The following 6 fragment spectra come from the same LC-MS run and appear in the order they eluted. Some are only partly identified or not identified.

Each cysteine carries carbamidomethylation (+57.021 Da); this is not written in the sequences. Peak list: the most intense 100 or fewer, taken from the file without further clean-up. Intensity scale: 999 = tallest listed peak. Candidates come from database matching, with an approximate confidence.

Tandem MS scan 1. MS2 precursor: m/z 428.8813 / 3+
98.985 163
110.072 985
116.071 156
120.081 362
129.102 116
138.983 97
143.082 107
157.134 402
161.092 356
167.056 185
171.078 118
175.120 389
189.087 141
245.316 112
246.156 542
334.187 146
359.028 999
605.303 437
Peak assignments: y1 at 175.120; y2 at 246.156; y5 at 605.303; b2 at 189.087; b2-H2O at 171.078; a2 at 161.092; internal PVH at 334.187; Imm-H at 110.072; Imm-F at 120.081
Plausible peptides:
#1 TSASPVHPFDAR (prob. 0.70)
#2 something else (prob. 0.30)

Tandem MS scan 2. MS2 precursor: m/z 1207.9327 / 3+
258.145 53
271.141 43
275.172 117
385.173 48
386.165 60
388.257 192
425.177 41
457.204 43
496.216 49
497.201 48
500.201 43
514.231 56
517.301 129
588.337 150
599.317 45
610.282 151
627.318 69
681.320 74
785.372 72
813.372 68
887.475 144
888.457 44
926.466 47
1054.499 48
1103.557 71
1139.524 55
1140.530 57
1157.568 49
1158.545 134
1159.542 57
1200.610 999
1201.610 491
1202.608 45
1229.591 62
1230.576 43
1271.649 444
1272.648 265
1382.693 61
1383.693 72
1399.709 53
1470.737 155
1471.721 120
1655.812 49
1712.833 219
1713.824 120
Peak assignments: no ion series assigned
Plausible peptides: no confident match

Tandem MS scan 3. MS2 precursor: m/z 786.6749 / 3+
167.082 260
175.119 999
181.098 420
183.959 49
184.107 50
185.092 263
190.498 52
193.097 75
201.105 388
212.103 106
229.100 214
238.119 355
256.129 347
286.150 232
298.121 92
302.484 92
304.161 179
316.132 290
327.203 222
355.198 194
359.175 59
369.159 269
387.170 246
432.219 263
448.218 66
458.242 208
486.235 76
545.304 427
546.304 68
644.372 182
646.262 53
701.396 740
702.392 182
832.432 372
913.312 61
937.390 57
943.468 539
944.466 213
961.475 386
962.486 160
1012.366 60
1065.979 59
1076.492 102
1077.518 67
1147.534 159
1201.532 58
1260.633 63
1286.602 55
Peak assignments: no ion series assigned
Plausible peptides: none found

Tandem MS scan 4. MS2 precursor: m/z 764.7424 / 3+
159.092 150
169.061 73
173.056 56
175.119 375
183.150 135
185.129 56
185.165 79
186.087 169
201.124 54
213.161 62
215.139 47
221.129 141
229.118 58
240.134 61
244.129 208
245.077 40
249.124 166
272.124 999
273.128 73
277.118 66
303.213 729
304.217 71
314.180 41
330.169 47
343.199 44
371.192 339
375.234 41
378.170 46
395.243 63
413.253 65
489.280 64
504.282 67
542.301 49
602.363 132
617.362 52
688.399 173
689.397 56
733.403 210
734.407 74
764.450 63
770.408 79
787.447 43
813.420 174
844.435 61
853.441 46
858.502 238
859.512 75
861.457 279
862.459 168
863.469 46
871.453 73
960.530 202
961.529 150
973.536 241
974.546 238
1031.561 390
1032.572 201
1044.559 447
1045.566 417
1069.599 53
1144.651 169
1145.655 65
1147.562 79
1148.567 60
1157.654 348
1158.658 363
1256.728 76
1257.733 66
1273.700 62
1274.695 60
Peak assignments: no ion series assigned
Plausible peptides: not identified
Seems to contain ions of: GQKVEDITFEIAVQMLADKR, charge 3, m/z 764.41; its peaks: y1 at 175.119; b2 at 186.087; y2 at 303.213; b3 at 314.180; b4 at 413.253; y4 at 489.280; y5 at 602.363; y6 at 733.403; b7 at 770.408; y7 at 861.457; b8 at 871.453; y8 at 960.530; y9 at 1031.561; y10 at 1144.651; b10 at 1147.562; y11 at 1273.700

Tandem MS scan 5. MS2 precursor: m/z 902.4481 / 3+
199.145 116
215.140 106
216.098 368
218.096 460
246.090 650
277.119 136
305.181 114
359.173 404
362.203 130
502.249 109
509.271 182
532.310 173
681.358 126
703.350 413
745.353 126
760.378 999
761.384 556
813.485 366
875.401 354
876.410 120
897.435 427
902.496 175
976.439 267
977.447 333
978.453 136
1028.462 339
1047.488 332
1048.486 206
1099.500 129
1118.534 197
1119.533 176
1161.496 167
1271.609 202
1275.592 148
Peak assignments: no ion series assigned
Plausible peptides: no peptide assigned
Seems to contain ions of: NMITGAAQMDGAILVVAATDGPMAQTR, charge 3, m/z 901.78; its peaks: b2 at 246.090; b3 at 359.173; y7 at 760.378; y8 at 875.401; y10 at 1047.488; b12 at 1161.496

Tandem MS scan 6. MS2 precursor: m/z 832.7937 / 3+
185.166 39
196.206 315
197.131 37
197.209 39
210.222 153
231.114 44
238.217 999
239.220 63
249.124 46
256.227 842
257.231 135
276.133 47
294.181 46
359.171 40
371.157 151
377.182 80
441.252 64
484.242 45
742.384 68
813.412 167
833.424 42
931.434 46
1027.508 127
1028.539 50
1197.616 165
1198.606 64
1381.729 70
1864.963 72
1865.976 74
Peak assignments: no ion series assigned
Plausible peptides: unknown

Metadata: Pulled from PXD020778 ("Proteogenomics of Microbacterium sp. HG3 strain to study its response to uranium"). In terms of species, the sample is from Microbacterium sp. The sample: strain: HG3. The proteins were cleaved with trypsin. Spectra were acquired on Q Exactive HF.